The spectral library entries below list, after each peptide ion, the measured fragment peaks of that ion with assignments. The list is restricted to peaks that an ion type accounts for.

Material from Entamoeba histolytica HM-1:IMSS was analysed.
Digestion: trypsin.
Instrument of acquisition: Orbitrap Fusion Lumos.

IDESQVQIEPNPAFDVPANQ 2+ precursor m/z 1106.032
169.097|10 (internal PA)
212.103|4 (internal PN)
216.098|4 (internal SQ)
227.066|3 (internal DE-H2O)
228.135|3 (internal QV)
229.118|2 (b2)
243.109|2 (y2-H2O)
244.093|10 (y2-NH3)
245.077|3 (internal DE)
261.120|25 (y2)
283.140|20 (internal NPA)
315.130|3 (y3-NH3)
315.166|3 (internal SQV)
327.130|2 (internal ESQ-H2O)
332.108|2 (internal DES)
332.156|4 (y3)
341.218|2 (internal VQI)
345.142|2 (internal ESQ)
356.194|2 (internal QVQ)
358.159|3 (b3)
371.193|2 (internal QIE)
380.192|5 (internal PNPA)
411.199|3 (y4-H2O)
412.182|13 (y4-NH3)
429.210|100 (y4)
431.191|11 (internal PAFD)
443.225|2 (internal SQVQ)
444.209|1 (internal ESQV)
445.195|1 (b4)
460.168|4 (internal DESQ)
470.262|1 (internal VQIE)
527.262|3 (internal PNPAF)
528.278|6 (y5)
530.262|8 (internal PAFDV)
555.240|3 (b5-H2O)
573.251|7 (b5)
642.288|10 (internal PNPAFD)
654.309|3 (b6-H2O)
672.320|10 (b6)
782.368|3 (b7-H2O)
783.352|4 (b7-NH3)
800.377|12 (b7)
895.451|3 (b8-H2O)
896.443|2 (b8-NH3)
897.440|2 (b8-NH3 iso1)
913.464|8 (b8)
958.464|6 (y9)
1024.495|3 (b9-H2O)
1025.485|2 (b9-NH3)
1042.497|6 (b9)
1152.533|2 (y11-NH3)
1169.558|7 (y11)
1253.600|2 (b11)
1298.600|2 (y12)
Est. probability: 99%

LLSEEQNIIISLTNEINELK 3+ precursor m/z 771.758
199.181|73 (a2)
201.123|38 (internal LS)
227.176|40 (b2)
260.198|53 (y2)
296.197|33 (b3-H2O)
345.140|26 (internal TNE)
503.282|27 (y4)
616.369|25 (y5)
745.412|28 (y6)
796.385|32 (b7-H2O)
797.365|32 (b7-NH3)
814.395|86 (b7)
859.452|71 (y7)
927.478|100 (b8)
960.496|88 (y8)
1073.589|31 (y9)
1160.611|87 (y10)
1273.702|55 (y11)
Est. probability: 99%